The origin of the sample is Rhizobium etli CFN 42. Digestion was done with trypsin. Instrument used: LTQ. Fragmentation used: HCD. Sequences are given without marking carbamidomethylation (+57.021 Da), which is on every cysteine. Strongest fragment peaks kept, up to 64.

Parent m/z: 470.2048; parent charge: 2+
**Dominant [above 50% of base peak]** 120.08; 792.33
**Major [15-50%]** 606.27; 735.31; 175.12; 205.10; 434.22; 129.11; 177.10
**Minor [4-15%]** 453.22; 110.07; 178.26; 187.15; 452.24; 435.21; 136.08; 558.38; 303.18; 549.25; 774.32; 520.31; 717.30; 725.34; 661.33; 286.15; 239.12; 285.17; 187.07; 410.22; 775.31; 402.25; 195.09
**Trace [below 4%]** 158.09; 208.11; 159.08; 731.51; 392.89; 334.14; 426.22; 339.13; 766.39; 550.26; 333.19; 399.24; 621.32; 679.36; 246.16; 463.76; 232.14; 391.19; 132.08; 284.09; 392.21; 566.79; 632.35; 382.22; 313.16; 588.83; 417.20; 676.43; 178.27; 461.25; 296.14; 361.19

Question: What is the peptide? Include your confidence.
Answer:
#1 FGEGDMQR [secure]

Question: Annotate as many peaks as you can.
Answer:
120.08 imm(F)
158.09 y1-NH3
159.08 internal GE-CO
175.12 y1
177.10 a2
187.07 internal GE
205.10 b2
286.15 y2-NH3
303.18 y2
334.14 b3
417.20 y3-NH3
434.22 y3
549.25 y4
606.27 y5
717.30 y6-H2O
735.31 y6
774.32 y7-H2O
775.31 y7-NH3
792.33 y7

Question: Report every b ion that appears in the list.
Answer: b2 and b3.

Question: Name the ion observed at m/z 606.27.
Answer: The peak at m/z 606.27 is the ion y5, which here means the last 5 residues (GDMQR), charge 1+.